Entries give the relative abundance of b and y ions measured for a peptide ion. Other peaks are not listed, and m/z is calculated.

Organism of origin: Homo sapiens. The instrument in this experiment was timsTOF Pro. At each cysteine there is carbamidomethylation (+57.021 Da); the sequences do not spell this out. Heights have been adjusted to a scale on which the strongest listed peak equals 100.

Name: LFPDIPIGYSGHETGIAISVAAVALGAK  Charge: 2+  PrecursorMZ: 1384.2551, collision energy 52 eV
275.171	46	y3
388.255	42	y4
459.293	75	y5
473.239	100	b4
558.361	72	y6
586.324	35	b5
629.398	57	y7
700.435	57	y8
796.460	71	b7
853.482	28	b8
886.536	33	y10
1070.657	14	y12
1297.658	31	b12
1341.810	61	y15

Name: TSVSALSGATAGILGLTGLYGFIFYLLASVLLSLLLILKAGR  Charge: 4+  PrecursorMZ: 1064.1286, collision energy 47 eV
288.155	13	b3
375.187	35	b4
431.272	55	y4
446.225	80	b5
544.357	13	y5
559.309	100	b6
646.341	43	b7
657.441	92	y6
748.500	64	y14 2+
770.525	32	y7
774.399	81	b9
840.561	64	y16 2+
875.447	17	b10
883.609	76	y8
897.103	48	y17 2+
978.635	36	y18 2+
996.693	61	y9
1003.505	13	b12
1052.169	93	y19 2+
1083.725	29	y10
1108.711	36	y20 2+
1210.756	17	y22 2+
1229.674	32	b14
1292.287	77	y23 2+
1512.917	55	y28 2+
1654.512	13	y31 2+

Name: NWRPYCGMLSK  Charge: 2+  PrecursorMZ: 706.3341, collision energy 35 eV
234.145	69	y2
347.229	27	y3
457.231	72	b3
478.269	100	y4
535.291	24	y5
695.321	65	y6
717.347	23	b5
877.377	24	b6
934.399	12	b7
955.438	36	y8
1065.439	37	b8
1111.539	46	y9
1178.523	14	b9
1265.555	21	b10

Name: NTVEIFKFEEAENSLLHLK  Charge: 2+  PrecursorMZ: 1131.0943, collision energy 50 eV
315.166	61	b3
397.256	99	y3
444.209	52	b4
510.340	58	y4
557.293	100	b5
623.424	38	y5
704.361	80	b6
710.456	53	y6
824.499	49	y7
832.456	30	b7
953.541	65	y8
979.525	14	b8
1024.579	48	y9
1108.567	30	b9
1153.621	14	y10
1282.664	33	y11
1308.647	38	b11
1429.732	37	y12